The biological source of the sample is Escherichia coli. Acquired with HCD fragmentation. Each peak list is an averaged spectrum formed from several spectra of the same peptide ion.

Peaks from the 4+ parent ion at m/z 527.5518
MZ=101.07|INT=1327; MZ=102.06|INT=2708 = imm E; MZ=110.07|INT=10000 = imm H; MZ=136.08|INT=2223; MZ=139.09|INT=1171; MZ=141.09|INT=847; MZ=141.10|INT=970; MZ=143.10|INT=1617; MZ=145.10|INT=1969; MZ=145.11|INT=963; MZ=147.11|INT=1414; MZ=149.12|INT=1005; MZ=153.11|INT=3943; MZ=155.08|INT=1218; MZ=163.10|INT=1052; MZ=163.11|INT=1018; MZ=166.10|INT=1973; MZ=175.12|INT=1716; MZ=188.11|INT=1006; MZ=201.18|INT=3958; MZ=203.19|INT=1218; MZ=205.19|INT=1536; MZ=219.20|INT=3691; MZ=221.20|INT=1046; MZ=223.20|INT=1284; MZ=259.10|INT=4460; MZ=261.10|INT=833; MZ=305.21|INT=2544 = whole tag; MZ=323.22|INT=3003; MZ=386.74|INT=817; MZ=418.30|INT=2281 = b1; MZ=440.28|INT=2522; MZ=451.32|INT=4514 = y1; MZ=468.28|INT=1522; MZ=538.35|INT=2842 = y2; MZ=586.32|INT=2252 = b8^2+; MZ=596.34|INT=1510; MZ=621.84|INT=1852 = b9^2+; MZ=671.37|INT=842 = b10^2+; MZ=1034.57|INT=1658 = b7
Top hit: [iTRAQ8plex]-LSGETLEHAVEVSK[iTRAQ8plex]
Probability correct: 99%
Modified residues: an iTRAQ 8-plex tag on the N-terminus and an iTRAQ 8-plex tag on K14 | Elemental formula: C78[13C]14H155N23[15N]2O30 | Calculated mass: 2106.1782 Da | Explained intensity: 37% | Bonds covered: 7 of 13 | Source protein: Uncharacterized protein YjaG (yjaG, P32680) | Order not shown by the fragments: S2-E7, E11-V12